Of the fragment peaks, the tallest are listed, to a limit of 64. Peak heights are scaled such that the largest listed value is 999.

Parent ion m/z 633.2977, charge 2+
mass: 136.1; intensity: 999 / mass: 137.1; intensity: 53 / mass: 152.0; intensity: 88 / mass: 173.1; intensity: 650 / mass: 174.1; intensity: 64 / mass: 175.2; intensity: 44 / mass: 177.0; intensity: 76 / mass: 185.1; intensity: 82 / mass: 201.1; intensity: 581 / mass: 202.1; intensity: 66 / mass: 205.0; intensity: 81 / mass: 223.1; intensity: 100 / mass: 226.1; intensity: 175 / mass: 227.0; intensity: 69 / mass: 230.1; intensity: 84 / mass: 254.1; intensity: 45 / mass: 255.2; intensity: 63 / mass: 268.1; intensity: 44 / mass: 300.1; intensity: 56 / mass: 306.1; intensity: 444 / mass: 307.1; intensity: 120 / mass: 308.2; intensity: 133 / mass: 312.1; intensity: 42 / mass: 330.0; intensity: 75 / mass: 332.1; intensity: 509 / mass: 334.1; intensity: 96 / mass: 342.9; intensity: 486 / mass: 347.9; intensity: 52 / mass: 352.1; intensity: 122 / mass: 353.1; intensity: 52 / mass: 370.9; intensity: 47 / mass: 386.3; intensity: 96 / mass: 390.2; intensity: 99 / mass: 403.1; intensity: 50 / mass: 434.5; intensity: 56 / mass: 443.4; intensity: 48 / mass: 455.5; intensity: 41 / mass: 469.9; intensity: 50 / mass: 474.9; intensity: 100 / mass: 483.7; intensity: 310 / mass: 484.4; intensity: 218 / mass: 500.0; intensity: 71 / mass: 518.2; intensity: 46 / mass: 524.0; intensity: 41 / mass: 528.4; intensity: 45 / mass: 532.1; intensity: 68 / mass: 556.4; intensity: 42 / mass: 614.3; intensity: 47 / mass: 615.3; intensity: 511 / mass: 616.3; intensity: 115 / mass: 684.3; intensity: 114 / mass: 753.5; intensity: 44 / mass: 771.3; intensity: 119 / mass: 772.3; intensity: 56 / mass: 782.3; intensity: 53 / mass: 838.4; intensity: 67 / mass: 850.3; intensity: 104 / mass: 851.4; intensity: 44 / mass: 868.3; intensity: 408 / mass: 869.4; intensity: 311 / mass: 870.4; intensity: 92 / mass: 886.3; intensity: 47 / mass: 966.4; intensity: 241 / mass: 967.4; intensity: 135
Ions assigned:
- 175.2: y1 +R
- 390.2: y3 +SQ
- 518.2: y4 +Q
- 615.3: y5 +P
- 308.2: y5^2
- 782.3: y6 +S(ph)
- 869.4: y7 +S
- 966.4: y8 +P
- 483.7: y8^2
- 201.1: b2 +SI
- 300.1: b3 +V
- 684.3: y6-98
- 342.9: y6-98^2
- 771.3: y7-98
- 386.3: y7-98^2
- 868.3: y8-98
- 474.9: y8-18^2
- 173.1: a2
- 484.4: b5 or y9-98^2
- 616.3: y5+i
- 772.3: y7-98+i
- 870.4: y7+i
- 967.4: y8+i
Best match: SIVPSS(ph)PQSQR - probable, 90%; alternatively SIVPS(ph)SPQSQR - unlikely, 5%
Molecular formula: C49H85N16O21P
Bond coverage: 8 of 10
Species: Mus musculus
Residues the ladder does not order: S1-I2, S9-Q10

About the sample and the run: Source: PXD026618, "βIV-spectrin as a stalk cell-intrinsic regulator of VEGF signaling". The sample analysed here came from Mus musculus. Sample details: material: endothelial cells; extract: phosphopeptide enrichment, TiO2. The data come from Orbitrap Fusion Lumos. The fragment scans are low resolution (about ±0.5 m/z).